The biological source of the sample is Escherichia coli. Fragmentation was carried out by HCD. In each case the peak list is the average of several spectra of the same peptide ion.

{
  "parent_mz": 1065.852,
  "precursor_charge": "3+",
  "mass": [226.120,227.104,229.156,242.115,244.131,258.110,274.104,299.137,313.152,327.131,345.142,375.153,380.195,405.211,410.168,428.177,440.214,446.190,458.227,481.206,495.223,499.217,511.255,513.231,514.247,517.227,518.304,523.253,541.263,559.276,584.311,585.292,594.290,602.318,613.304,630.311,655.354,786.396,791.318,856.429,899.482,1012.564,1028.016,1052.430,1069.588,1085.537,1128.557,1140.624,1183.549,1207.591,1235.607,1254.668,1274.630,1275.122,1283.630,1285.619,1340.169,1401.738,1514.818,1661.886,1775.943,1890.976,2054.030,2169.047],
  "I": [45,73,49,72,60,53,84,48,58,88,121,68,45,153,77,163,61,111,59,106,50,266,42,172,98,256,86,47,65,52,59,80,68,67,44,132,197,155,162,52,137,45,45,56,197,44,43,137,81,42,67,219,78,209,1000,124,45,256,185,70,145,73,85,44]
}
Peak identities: 405.211 y3, 655.354 y5, 786.396 y6, 899.482 y7, 1012.564 y8, 1069.588 y9, 1140.624 y10, 1254.668 y11, 1401.738 y12, 1514.818 y13, 1661.886 y14, 1775.943 y15, 1890.976 y16, 2054.030 y17, 2169.047 y18, 1283.630 y23^2, 1340.169 y24^2, 446.190 b5, 517.227 b6, 630.311 b7, 1274.630 y23-H2O^2, 1275.122 y23-NH3^2, 242.115 b3-H2O, 313.152 b4-H2O, 428.177 b5-H2O, 499.217 b6-H2O, 602.318 a7, 226.120 int. GSV-H2O, 244.131 int. GSV, 258.110 int. ADA, 274.104 int. SAD, 299.137 int. PGGS, 345.142 int. SADA, 375.153 int. TSAD, 513.231 int. PGGSVD
Suggested sequence: ATSADAIPGGSVDYDNFLFNAGLLMHITER
Estimated probability: 99%
Other candidates: none
Monoisotopic mass: 3194.5343 Da | Intensity explained: 73% | Bonds covered: 18 of 29 | Order not shown by the fragments: A1-D5, P8-V12, H26-I27, T28-R30